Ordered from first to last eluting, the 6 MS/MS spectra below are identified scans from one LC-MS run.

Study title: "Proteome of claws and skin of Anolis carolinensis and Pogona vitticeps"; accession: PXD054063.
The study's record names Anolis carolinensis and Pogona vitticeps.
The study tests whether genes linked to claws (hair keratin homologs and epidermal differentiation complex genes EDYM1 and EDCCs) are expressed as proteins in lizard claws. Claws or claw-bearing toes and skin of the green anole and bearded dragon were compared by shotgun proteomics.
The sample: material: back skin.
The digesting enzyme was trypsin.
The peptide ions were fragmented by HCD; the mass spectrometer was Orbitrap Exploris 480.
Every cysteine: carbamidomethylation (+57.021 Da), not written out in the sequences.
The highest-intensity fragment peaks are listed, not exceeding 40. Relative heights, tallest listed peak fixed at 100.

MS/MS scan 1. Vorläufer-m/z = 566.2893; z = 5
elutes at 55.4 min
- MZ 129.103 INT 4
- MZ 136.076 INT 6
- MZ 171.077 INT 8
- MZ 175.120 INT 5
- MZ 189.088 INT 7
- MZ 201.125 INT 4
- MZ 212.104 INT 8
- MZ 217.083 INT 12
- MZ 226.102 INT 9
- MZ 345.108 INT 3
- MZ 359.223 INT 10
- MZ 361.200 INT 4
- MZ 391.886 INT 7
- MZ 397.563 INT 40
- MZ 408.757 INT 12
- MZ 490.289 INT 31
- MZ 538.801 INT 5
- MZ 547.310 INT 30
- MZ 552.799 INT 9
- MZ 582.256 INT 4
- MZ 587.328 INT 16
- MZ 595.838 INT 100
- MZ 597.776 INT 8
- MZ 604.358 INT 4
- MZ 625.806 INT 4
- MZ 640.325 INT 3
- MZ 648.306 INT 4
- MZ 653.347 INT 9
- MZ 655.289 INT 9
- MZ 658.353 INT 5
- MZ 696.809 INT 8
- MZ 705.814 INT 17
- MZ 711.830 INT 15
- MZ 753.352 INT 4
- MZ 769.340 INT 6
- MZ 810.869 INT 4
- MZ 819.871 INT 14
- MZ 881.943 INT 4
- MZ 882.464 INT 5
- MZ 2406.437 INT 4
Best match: TDLNHENLKGGDDLDPNYVLSSRVR [very likely, 90%]
Peak assignments:
- MZ 129.103 INT 4 ?
- MZ 136.076 INT 6 immonium Y
- MZ 171.077 INT 8 ?
- MZ 175.120 INT 5 y1
- MZ 189.088 INT 7 a2
- MZ 201.125 INT 4 internal-LS
- MZ 212.104 INT 8 internal-PN
- MZ 217.083 INT 12 b2
- MZ 226.102 INT 9 ?
- MZ 345.108 INT 3 internal-GGDD
- MZ 359.223 INT 10 y6^2
- MZ 361.200 INT 4 ?
- MZ 391.886 INT 7 ?
- MZ 397.563 INT 40 y10^3
- MZ 408.757 INT 12 y7^2
- MZ 490.289 INT 31 y8^2
- MZ 538.801 INT 5 y9-17^2
- MZ 547.310 INT 30 y9^2
- MZ 552.799 INT 9 ?
- MZ 582.256 INT 4 ?
- MZ 587.328 INT 16 y5-17
- MZ 595.838 INT 100 y10^2
- MZ 597.776 INT 8 ?
- MZ 604.358 INT 4 y5
- MZ 625.806 INT 4 ?
- MZ 640.325 INT 3 ?
- MZ 648.306 INT 4 ?
- MZ 653.347 INT 9 y11^2
- MZ 655.289 INT 9 ?
- MZ 658.353 INT 5 ?
- MZ 696.809 INT 8 b13-17^2
- MZ 705.814 INT 17 ?
- MZ 711.830 INT 15 ?
- MZ 753.352 INT 4 b14-17^2
- MZ 769.340 INT 6 ?
- MZ 810.869 INT 4 b15-17^2
- MZ 819.871 INT 14 ?
- MZ 881.943 INT 4 y16^2
- MZ 882.464 INT 5 ?
- MZ 2406.437 INT 4 ?

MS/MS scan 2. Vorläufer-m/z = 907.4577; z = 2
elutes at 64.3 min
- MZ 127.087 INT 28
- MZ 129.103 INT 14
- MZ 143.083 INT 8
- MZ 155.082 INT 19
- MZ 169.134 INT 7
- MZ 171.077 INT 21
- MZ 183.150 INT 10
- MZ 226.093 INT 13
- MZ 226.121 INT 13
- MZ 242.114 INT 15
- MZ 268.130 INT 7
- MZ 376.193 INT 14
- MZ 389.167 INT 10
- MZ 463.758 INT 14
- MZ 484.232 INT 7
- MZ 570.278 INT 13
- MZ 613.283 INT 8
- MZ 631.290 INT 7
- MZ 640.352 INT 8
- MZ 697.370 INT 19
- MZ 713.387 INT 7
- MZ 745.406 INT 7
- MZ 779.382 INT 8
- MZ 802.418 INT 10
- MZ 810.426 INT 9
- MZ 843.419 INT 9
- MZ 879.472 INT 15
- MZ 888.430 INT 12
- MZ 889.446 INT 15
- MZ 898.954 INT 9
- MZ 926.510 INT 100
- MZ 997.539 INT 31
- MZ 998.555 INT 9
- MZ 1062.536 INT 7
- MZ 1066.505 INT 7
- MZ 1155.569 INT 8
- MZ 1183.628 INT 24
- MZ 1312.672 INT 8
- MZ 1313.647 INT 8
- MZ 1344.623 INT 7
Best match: SSVDLEWAPPLKDGGSR [very likely, 90%]
Peak assignments:
- MZ 127.087 INT 28 ?
- MZ 129.103 INT 14 ?
- MZ 143.083 INT 8 ?
- MZ 155.082 INT 19 ?
- MZ 169.134 INT 7 ?
- MZ 171.077 INT 21 ?
- MZ 183.150 INT 10 ?
- MZ 226.093 INT 13 ?
- MZ 226.121 INT 13 ?
- MZ 242.114 INT 15 ?
- MZ 268.130 INT 7 ?
- MZ 376.193 INT 14 y4
- MZ 389.167 INT 10 b4
- MZ 463.758 INT 14 y9^2
- MZ 484.232 INT 7 b5-18
- MZ 570.278 INT 13 ?
- MZ 613.283 INT 8 b6-18
- MZ 631.290 INT 7 b6
- MZ 640.352 INT 8 ?
- MZ 697.370 INT 19 ?
- MZ 713.387 INT 7 y13^2
- MZ 745.406 INT 7 ?
- MZ 779.382 INT 8 ?
- MZ 802.418 INT 10 ?
- MZ 810.426 INT 9 ?
- MZ 843.419 INT 9 ?
- MZ 879.472 INT 15 ?
- MZ 888.430 INT 12 ?
- MZ 889.446 INT 15 ?
- MZ 898.954 INT 9 prec-17^2
- MZ 926.510 INT 100 y9
- MZ 997.539 INT 31 y10
- MZ 998.555 INT 9 ?
- MZ 1062.536 INT 7 ?
- MZ 1066.505 INT 7 ?
- MZ 1155.569 INT 8 ?
- MZ 1183.628 INT 24 y11
- MZ 1312.672 INT 8 y12
- MZ 1313.647 INT 8 ?
- MZ 1344.623 INT 7 ?

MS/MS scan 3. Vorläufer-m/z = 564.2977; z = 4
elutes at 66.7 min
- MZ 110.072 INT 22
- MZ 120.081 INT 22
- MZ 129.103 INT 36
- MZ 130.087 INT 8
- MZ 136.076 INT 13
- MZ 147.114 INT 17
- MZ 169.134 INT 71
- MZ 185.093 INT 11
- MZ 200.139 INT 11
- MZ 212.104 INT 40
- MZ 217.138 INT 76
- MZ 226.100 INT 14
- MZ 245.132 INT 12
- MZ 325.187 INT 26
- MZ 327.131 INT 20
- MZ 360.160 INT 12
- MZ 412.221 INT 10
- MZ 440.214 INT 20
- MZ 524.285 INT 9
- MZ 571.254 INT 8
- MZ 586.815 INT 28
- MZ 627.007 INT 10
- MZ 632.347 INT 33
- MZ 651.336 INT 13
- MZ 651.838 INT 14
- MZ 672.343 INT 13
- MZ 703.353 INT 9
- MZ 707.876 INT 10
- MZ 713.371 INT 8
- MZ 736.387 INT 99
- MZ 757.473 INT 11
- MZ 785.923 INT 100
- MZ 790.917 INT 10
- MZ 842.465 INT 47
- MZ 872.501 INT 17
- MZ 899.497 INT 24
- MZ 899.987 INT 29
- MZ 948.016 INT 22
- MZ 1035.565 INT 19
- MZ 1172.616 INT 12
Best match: IMDPNIVGLEHYDVARGVQK [near certain, 99%]
Peak assignments:
- MZ 110.072 INT 22 immonium H
- MZ 120.081 INT 22 ?
- MZ 129.103 INT 36 y1-18
- MZ 130.087 INT 8 y1-17
- MZ 136.076 INT 13 immonium Y
- MZ 147.114 INT 17 y1
- MZ 169.134 INT 71 ?
- MZ 185.093 INT 11 ?
- MZ 200.139 INT 11 ?
- MZ 212.104 INT 40 internal-PN
- MZ 217.138 INT 76 a2
- MZ 226.100 INT 14 ?
- MZ 245.132 INT 12 b2
- MZ 325.187 INT 26 internal-PNI
- MZ 327.131 INT 20 internal-DPN
- MZ 360.160 INT 12 b3
- MZ 412.221 INT 10 ?
- MZ 440.214 INT 20 internal-DPNI
- MZ 524.285 INT 9 y14^3
- MZ 571.254 INT 8 b5
- MZ 586.815 INT 28 y10^2
- MZ 627.007 INT 10 ?
- MZ 632.347 INT 33 y17^3
- MZ 651.336 INT 13 y11^2
- MZ 651.838 INT 14 y11^2 M+1
- MZ 672.343 INT 13 ?
- MZ 703.353 INT 9 b19^3
- MZ 707.876 INT 10 y12^2
- MZ 713.371 INT 8 ?
- MZ 736.387 INT 99 y13^2
- MZ 757.473 INT 11 y7
- MZ 785.923 INT 100 y14^2
- MZ 790.917 INT 10 ?
- MZ 842.465 INT 47 y15^2
- MZ 872.501 INT 17 y8
- MZ 899.497 INT 24 y16^2
- MZ 899.987 INT 29 ?
- MZ 948.016 INT 22 y17^2
- MZ 1035.565 INT 19 y9
- MZ 1172.616 INT 12 y10

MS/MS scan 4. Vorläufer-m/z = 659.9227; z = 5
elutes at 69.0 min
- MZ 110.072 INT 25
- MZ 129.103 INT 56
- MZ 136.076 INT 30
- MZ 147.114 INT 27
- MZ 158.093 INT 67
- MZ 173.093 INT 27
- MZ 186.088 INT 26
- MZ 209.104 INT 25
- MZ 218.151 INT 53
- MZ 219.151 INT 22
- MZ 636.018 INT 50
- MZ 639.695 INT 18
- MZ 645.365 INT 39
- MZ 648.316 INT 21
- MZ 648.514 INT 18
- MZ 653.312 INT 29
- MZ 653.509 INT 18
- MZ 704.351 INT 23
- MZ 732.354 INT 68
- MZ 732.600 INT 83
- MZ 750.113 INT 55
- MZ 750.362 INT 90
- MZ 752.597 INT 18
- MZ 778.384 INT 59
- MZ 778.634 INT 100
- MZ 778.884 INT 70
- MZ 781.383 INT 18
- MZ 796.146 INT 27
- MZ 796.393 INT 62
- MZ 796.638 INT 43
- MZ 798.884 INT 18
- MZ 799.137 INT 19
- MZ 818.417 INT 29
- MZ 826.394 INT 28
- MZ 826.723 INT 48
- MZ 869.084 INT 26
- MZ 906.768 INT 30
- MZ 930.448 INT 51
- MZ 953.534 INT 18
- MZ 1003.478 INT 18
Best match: NALAHALQASRHDCDLLREQYEEEVEAK [very likely, 90%]
Peak assignments:
- MZ 110.072 INT 25 immonium H
- MZ 129.103 INT 56 y1-18
- MZ 136.076 INT 30 immonium Y
- MZ 147.114 INT 27 y1
- MZ 158.093 INT 67 a2
- MZ 173.093 INT 27 ?
- MZ 186.088 INT 26 b2
- MZ 209.104 INT 25 ?
- MZ 218.151 INT 53 y2
- MZ 219.151 INT 22 ?
- MZ 636.018 INT 50 ?
- MZ 639.695 INT 18 ?
- MZ 645.365 INT 39 ?
- MZ 648.316 INT 21 ?
- MZ 648.514 INT 18 ?
- MZ 653.312 INT 29 ?
- MZ 653.509 INT 18 ?
- MZ 704.351 INT 23 y6
- MZ 732.354 INT 68 ?
- MZ 732.600 INT 83 ?
- MZ 750.113 INT 55 ?
- MZ 750.362 INT 90 ?
- MZ 752.597 INT 18 ?
- MZ 778.384 INT 59 ?
- MZ 778.634 INT 100 ?
- MZ 778.884 INT 70 ?
- MZ 781.383 INT 18 ?
- MZ 796.146 INT 27 ?
- MZ 796.393 INT 62 ?
- MZ 796.638 INT 43 ?
- MZ 798.884 INT 18 ?
- MZ 799.137 INT 19 ?
- MZ 818.417 INT 29 y13^2
- MZ 826.394 INT 28 y20^3
- MZ 826.723 INT 48 y20^3 M+1
- MZ 869.084 INT 26 y21^3
- MZ 906.768 INT 30 y22^3
- MZ 930.448 INT 51 y23^3
- MZ 953.534 INT 18 ?
- MZ 1003.478 INT 18 ?

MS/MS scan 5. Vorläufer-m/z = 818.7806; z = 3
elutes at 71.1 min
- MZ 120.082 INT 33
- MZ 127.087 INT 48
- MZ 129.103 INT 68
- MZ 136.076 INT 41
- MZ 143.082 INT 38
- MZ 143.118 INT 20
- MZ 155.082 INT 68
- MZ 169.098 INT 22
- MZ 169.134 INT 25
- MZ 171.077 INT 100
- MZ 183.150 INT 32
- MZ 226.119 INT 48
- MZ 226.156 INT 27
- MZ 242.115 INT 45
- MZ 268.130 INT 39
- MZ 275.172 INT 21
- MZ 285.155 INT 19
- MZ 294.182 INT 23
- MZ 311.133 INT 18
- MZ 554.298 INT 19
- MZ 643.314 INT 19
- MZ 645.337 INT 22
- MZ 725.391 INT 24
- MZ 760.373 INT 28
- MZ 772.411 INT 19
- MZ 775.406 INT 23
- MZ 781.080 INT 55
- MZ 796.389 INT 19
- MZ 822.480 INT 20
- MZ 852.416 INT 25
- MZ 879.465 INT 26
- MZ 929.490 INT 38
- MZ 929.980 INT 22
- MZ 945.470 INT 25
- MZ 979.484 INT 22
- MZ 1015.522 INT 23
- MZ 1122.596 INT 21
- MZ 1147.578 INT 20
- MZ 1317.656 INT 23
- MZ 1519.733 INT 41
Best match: IPTLTAPKIPEGEKVDFDDIQK [very likely, 90%]
Peak assignments:
- MZ 120.082 INT 33 immonium F
- MZ 127.087 INT 48 ?
- MZ 129.103 INT 68 y1-18
- MZ 136.076 INT 41 ?
- MZ 143.082 INT 38 ?
- MZ 143.118 INT 20 ?
- MZ 155.082 INT 68 ?
- MZ 169.098 INT 22 ?
- MZ 169.134 INT 25 ?
- MZ 171.077 INT 100 ?
- MZ 183.150 INT 32 a2
- MZ 226.119 INT 48 ?
- MZ 226.156 INT 27 ?
- MZ 242.115 INT 45 ?
- MZ 268.130 INT 39 ?
- MZ 275.172 INT 21 y2
- MZ 285.155 INT 19 ?
- MZ 294.182 INT 23 b3-18
- MZ 311.133 INT 18 ?
- MZ 554.298 INT 19 y9^2
- MZ 643.314 INT 19 ?
- MZ 645.337 INT 22 ?
- MZ 725.391 INT 24 ?
- MZ 760.373 INT 28 y13^2
- MZ 772.411 INT 19 ?
- MZ 775.406 INT 23 ?
- MZ 781.080 INT 55 y21^3
- MZ 796.389 INT 19 ?
- MZ 822.480 INT 20 ?
- MZ 852.416 INT 25 ?
- MZ 879.465 INT 26 ?
- MZ 929.490 INT 38 y16^2
- MZ 929.980 INT 22 ?
- MZ 945.470 INT 25 ?
- MZ 979.484 INT 22 y8
- MZ 1015.522 INT 23 y18^2
- MZ 1122.596 INT 21 y20^2
- MZ 1147.578 INT 20 ?
- MZ 1317.656 INT 23 ?
- MZ 1519.733 INT 41 y13

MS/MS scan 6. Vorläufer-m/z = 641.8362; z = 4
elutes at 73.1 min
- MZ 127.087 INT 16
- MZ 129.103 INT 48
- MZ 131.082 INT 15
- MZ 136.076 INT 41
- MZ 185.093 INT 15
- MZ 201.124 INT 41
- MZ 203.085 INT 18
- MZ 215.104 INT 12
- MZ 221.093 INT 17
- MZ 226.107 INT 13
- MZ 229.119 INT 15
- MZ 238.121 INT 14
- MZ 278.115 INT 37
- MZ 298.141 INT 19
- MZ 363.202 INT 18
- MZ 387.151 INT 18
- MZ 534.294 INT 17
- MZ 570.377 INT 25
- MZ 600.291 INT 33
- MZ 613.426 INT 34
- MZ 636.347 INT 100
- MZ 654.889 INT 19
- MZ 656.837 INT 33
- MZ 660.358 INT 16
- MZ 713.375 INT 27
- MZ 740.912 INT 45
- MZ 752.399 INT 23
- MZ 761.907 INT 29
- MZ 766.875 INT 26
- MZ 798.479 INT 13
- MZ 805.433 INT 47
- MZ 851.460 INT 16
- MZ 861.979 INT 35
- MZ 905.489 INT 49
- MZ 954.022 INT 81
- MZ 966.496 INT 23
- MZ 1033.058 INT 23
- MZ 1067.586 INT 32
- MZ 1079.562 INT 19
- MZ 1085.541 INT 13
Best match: GDVDLSAPSLEGDLKGPDIDIRGPK [very likely, 90%]
Peak assignments:
- MZ 127.087 INT 16 ?
- MZ 129.103 INT 48 y1-18
- MZ 131.082 INT 15 ?
- MZ 136.076 INT 41 ?
- MZ 185.093 INT 15 internal-PS
- MZ 201.124 INT 41 internal-LS
- MZ 203.085 INT 18 ?
- MZ 215.104 INT 12 internal-DV
- MZ 221.093 INT 17 ?
- MZ 226.107 INT 13 ?
- MZ 229.119 INT 15 internal-DL
- MZ 238.121 INT 14 ?
- MZ 278.115 INT 37 ?
- MZ 298.141 INT 19 ?
- MZ 363.202 INT 18 ?
- MZ 387.151 INT 18 b4
- MZ 534.294 INT 17 y10^2
- MZ 570.377 INT 25 y5
- MZ 600.291 INT 33 ?
- MZ 613.426 INT 34 ?
- MZ 636.347 INT 100 y18^3
- MZ 654.889 INT 19 y12^2
- MZ 656.837 INT 33 ?
- MZ 660.358 INT 16 ?
- MZ 713.375 INT 27 ?
- MZ 740.912 INT 45 y14^2
- MZ 752.399 INT 23 ?
- MZ 761.907 INT 29 ?
- MZ 766.875 INT 26 ?
- MZ 798.479 INT 13 y7
- MZ 805.433 INT 47 y15^2
- MZ 851.460 INT 16 ?
- MZ 861.979 INT 35 y16^2
- MZ 905.489 INT 49 y17^2
- MZ 954.022 INT 81 y18^2
- MZ 966.496 INT 23 ?
- MZ 1033.058 INT 23 y20^2
- MZ 1067.586 INT 32 y10
- MZ 1079.562 INT 19 ?
- MZ 1085.541 INT 13 ?